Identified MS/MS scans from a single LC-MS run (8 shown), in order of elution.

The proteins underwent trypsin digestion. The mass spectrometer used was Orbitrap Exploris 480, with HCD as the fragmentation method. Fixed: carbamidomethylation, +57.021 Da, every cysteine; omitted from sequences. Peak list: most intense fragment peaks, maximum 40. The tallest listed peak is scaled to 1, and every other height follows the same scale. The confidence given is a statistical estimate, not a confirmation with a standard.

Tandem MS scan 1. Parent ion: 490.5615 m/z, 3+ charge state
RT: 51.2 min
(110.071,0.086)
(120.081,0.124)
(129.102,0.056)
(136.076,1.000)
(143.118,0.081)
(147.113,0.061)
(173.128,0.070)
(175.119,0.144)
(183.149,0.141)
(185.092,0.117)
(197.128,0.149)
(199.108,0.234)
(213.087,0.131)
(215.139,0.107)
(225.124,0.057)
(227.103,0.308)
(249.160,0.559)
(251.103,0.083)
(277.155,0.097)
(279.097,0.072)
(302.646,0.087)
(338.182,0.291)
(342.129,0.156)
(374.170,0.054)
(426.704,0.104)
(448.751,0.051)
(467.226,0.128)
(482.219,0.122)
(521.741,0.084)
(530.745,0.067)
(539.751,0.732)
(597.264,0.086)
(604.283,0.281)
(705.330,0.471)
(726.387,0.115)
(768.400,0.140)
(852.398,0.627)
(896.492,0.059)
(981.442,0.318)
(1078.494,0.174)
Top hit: LYDPEFTHEYR [99%]
Intensity explained: 85%; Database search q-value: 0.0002
Marked peaks: 175.119 = y1, 338.182 = y2, 467.226 = y3, 604.283 = y4, 302.646 = y4(2+), 705.330 = y5, 852.398 = y6, 426.704 = y6(2+), 981.442 = y7, 1078.494 = y8, 539.751 = y8(2+), 597.264 = y9(2+), 277.155 = b2, 482.219 = y7-H2O(2+), 530.745 = y8-H2O(2+), 374.170 = b3-H2O, 249.160 = a2, 185.092 = DP-CO internal, 199.108 = PE-CO internal, 213.087 = DP internal, 227.103 = PE internal, 251.103 = YD-CO internal, 279.097 = YD internal, 342.129 = DPE internal, 110.071 = imm(H), 120.081 = imm(F), 136.076 = imm(Y)

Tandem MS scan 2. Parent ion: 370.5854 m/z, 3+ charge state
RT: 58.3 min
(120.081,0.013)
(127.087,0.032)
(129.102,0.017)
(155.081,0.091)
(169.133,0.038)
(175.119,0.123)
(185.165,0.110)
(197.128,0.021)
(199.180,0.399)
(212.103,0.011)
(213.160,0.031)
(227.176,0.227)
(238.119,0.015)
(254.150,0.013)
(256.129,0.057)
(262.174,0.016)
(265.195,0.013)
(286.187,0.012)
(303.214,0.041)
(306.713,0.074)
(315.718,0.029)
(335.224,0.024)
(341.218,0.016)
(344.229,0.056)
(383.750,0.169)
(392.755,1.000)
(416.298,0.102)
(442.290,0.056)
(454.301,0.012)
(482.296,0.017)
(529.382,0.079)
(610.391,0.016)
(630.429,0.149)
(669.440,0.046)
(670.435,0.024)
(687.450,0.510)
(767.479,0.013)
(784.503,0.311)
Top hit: LLVPGTLLKR [99%]
Intensity explained: 98%; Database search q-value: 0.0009
Marked peaks: 175.119 = y1, 303.214 = y2, 416.298 = y3, 529.382 = y4, 265.195 = y4(2+), 630.429 = y5, 315.718 = y5(2+), 687.450 = y6, 344.229 = y6(2+), 784.503 = y7, 392.755 = y7(2+), 262.174 = y7(3+), 442.290 = y8(2+), 227.176 = b2, 286.187 = y2-NH3, 306.713 = y5-H2O(2+), 669.440 = y6-H2O, 335.224 = y6-H2O(2+), 767.479 = y7-NH3, 383.750 = y7-H2O(2+), 199.180 = a2, 127.087 = PG-CO internal, 155.081 = PG internal, 169.133 = VP-CO internal, 185.165 = LV-CO internal, 197.128 = VP internal, 213.160 = LV internal, 238.119 = PGT-H2O internal, 254.150 = VPG internal, 256.129 = PGT internal, 482.296 = PGTLL internal, 610.391 = PGTLLK internal

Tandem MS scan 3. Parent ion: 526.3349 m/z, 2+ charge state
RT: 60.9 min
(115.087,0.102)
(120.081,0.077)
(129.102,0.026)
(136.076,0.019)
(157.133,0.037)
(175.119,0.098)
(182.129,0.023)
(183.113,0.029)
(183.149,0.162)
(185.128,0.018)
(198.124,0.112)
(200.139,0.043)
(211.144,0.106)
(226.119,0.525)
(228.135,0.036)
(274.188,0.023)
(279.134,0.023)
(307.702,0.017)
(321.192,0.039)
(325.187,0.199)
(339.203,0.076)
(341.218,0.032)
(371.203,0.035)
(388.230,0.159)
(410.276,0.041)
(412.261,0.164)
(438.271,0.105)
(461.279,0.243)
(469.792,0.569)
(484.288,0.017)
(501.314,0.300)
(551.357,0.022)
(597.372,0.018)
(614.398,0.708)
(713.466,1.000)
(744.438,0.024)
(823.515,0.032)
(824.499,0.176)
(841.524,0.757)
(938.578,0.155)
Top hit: LPQVLINVR [99%]
Intensity explained: 91%; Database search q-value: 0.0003
Marked peaks: 175.119 = y1, 274.188 = y2, 388.230 = y3, 501.314 = y4, 614.398 = y5, 307.702 = y5(2+), 713.466 = y6, 841.524 = y7, 938.578 = y8, 469.792 = y8(2+), 211.144 = b2, 339.203 = b3, 438.271 = b4, 551.357 = b5, 371.203 = y3-NH3, 484.288 = y4-NH3, 597.372 = y5-NH3, 824.499 = y7-NH3, 461.279 = y8-NH3(2+), 321.192 = b3-H2O, 183.149 = a2, 410.276 = a4, 198.124 = PQ-CO internal, 200.139 = QV-CO internal, 226.119 = PQ internal, 228.135 = QV internal, 325.187 = PQV internal, 341.218 = QVL internal

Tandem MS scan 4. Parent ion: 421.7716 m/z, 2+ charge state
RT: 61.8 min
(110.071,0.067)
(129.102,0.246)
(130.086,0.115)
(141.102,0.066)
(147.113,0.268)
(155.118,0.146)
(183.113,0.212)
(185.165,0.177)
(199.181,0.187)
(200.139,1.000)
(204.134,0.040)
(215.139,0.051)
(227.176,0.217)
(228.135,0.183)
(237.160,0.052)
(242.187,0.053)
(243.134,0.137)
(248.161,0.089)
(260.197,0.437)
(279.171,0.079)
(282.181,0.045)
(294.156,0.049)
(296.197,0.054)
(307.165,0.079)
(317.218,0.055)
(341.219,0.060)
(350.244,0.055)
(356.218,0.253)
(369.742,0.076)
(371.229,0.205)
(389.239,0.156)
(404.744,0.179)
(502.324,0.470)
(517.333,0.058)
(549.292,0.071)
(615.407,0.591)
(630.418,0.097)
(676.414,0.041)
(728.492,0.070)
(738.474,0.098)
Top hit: NLLLELK [98%]
Intensity explained: 71%; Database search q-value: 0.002
Marked peaks: 147.113 = y1, 260.197 = y2, 389.239 = y3, 502.324 = y4, 615.407 = y5, 728.492 = y6, 228.135 = b2, 341.219 = b3, 129.102 = y1-H2O, 130.086 = y1-NH3, 242.187 = y2-H2O, 371.229 = y3-H2O, 200.139 = a2, 199.181 = LL-CO internal, 215.139 = LE-CO internal, 227.176 = LL internal, 243.134 = LE internal, 356.218 = LLE internal

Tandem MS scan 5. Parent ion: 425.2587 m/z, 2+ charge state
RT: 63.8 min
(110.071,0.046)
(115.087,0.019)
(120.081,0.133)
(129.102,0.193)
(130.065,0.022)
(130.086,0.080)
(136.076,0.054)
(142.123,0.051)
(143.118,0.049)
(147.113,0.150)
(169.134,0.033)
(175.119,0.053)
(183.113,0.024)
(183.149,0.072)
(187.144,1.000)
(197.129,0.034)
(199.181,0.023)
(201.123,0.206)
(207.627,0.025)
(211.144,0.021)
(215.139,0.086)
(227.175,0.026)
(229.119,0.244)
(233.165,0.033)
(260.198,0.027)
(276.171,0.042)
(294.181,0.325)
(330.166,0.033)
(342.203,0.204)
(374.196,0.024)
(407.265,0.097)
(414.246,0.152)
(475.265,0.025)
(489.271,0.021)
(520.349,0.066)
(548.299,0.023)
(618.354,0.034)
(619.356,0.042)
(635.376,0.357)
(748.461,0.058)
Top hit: TIDLLFK [99%]
Intensity explained: 81%; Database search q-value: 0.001
Marked peaks: 147.113 = y1, 294.181 = y2, 407.265 = y3, 520.349 = y4, 635.376 = y5, 748.461 = y6, 215.139 = b2, 330.166 = b3, 129.102 = y1-H2O, 130.086 = y1-NH3, 276.171 = y2-H2O, 618.354 = y5-NH3, 197.129 = b2-H2O, 187.144 = a2, 199.181 = LL-CO internal, 201.123 = ID-CO internal, 227.175 = LL internal, 229.119 = ID internal, 342.203 = IDL internal, 489.271 = DLLF internal, 120.081 = imm(F)

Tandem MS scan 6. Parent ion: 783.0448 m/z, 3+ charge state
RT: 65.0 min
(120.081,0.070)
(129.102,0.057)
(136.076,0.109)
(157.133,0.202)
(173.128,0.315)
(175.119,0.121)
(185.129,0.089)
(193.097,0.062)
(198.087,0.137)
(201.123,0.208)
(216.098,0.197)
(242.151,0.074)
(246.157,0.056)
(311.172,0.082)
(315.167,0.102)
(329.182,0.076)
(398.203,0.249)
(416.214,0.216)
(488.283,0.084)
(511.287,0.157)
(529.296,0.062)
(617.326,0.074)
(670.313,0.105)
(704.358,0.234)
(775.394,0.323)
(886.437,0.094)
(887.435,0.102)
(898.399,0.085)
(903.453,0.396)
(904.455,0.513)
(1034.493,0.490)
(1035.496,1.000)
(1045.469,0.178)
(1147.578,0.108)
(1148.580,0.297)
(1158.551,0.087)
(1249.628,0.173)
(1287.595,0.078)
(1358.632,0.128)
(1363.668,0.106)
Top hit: ALGYATNGQIAELFDDNEHIR [90%]
Intensity explained: 17%; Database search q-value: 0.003
Marked peaks: 175.119 = y1, 898.399 = y7, 1045.469 = y8, 1158.551 = y9, 1287.595 = y10, 1358.632 = y11, 185.129 = b2, 242.151 = b3, 157.133 = a2, 120.081 = imm(F), 136.076 = imm(Y)

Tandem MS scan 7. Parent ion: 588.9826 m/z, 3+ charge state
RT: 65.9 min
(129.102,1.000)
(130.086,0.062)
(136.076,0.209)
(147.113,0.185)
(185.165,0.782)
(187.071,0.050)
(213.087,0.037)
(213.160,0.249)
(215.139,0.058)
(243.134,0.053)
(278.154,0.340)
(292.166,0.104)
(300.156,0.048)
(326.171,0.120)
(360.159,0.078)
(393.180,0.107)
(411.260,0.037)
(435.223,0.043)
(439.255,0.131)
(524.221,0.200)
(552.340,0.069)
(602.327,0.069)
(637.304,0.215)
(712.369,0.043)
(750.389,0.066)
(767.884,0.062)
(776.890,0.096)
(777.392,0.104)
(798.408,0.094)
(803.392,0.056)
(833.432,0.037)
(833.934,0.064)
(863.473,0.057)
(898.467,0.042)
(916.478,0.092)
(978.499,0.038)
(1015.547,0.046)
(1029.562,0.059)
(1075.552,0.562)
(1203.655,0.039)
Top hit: VLEGYKPDLIIMDMK [99%]
Intensity explained: 93%; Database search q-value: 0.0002
Marked peaks: 147.113 = y1, 278.154 = y2, 393.180 = y3, 524.221 = y4, 637.304 = y5, 750.389 = y6, 863.473 = y7, 978.499 = y8, 1075.552 = y9, 1203.655 = y10, 602.327 = y10(2+), 712.369 = y12(2+), 776.890 = y13(2+), 833.432 = y14(2+), 213.160 = b2, 1015.547 = b9, 129.102 = y1-H2O, 130.086 = y1-NH3, 767.884 = y13-H2O(2+), 185.165 = a2, 187.071 = EG internal, 213.087 = PD internal, 215.139 = LE-CO internal, 243.134 = LE internal, 292.166 = YK internal, 300.156 = LEG internal, 326.171 = PDL internal, 360.159 = IMD internal, 439.255 = PDLI internal, 552.340 = PDLII internal, 136.076 = imm(Y), 777.392 = y13(2+) 13C, 833.934 = y14(2+) 13C

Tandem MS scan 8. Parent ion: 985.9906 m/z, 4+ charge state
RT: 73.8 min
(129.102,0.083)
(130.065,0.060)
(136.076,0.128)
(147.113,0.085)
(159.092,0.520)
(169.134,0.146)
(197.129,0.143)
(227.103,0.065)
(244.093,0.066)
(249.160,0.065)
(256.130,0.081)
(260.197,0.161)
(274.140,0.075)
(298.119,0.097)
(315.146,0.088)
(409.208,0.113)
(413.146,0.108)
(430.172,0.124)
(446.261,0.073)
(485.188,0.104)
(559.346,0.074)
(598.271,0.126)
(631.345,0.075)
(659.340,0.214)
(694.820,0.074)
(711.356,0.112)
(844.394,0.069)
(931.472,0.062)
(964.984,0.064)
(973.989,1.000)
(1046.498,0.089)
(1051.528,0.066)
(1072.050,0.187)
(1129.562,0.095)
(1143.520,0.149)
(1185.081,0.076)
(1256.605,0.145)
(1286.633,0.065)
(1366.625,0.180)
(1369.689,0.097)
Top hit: YLGPEVPEEELIWQDPVPPVDHELIDEQDIADLK [90%]
Intensity explained: 85%; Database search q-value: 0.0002
Marked peaks: 147.113 = y1, 260.197 = y2, 446.261 = y4, 559.346 = y5, 931.472 = y8, 1046.498 = y9, 973.989 = y17(2+), 1072.050 = y19(2+), 1129.562 = y20(2+), 1286.633 = y22(2+), 659.340 = b6, 1143.520 = b10, 1256.605 = b11, 1369.689 = b12, 129.102 = y1-H2O, 964.984 = y17-H2O(2+), 1185.081 = y21-NH3(2+), 249.160 = a2, 631.345 = a6, 169.134 = VP-CO internal, 197.129 = VP internal, 227.103 = PE internal, 244.093 = QD internal, 315.146 = WQ internal, 409.208 = DPVP internal, 430.172 = WQD internal, 485.188 = PEEE internal, 598.271 = PEEEL internal, 711.356 = PEEELI internal, 136.076 = imm(Y), 159.092 = imm(W)